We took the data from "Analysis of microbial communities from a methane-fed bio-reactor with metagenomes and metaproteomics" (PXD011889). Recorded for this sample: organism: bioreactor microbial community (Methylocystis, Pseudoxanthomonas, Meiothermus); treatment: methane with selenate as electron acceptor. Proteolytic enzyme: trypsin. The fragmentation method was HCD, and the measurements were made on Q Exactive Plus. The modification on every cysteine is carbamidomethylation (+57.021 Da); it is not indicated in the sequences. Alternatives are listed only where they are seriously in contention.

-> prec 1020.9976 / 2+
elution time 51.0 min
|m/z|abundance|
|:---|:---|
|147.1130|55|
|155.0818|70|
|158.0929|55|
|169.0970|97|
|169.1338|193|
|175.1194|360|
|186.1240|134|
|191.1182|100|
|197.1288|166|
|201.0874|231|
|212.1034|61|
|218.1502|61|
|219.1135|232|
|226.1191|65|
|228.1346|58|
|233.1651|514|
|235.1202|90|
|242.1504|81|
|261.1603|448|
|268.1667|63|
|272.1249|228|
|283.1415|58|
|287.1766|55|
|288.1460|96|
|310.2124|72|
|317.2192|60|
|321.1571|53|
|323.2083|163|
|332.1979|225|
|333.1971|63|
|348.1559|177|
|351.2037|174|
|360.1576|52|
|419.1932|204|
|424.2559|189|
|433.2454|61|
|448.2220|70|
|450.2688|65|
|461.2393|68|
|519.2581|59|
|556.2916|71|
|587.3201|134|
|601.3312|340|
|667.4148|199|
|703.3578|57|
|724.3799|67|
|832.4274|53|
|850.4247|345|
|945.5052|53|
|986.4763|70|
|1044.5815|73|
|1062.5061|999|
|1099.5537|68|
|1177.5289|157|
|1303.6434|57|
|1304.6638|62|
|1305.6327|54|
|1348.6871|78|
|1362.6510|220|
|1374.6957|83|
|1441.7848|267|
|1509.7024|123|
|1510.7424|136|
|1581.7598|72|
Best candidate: IFAEAFGKDPDFFAFYR
Confidence: 99%
Runners-up: -
Formula: C101H133N21O25; Precursor mass error: +1.2 ppm; Share of listed intensity explained: 56%; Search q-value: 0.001; Protein match: Protein HflC (LMG27198_26030, A0A9W6GV47); Observed mass: 2039.981 Da; Residues the ladder does not order: I1-F2, A5-F6, P10-D11, A14-Y16
Matched peaks: y1-NH3 = 158.0929, y1 = 175.1194, GK internal = 186.1240, FA-CO internal = 191.1182, AE internal = 201.0874, FA internal = 219.1135, a2 = 233.1651, b2 = 261.1603, AEA internal = 272.1249, y2-NH3 = 321.1571, b3 = 332.1979, FAE internal = 348.1559, PDF internal = 360.1576, FAEA internal = 419.1932, a4 = 433.2454, FGKD internal = 448.2220, b4 = 461.2393, y4 = 556.2916, y5 = 703.3578, y6 = 850.4247, y8 = 1062.5061, y9 = 1177.5289, y10 = 1305.6327, y11 = 1362.6510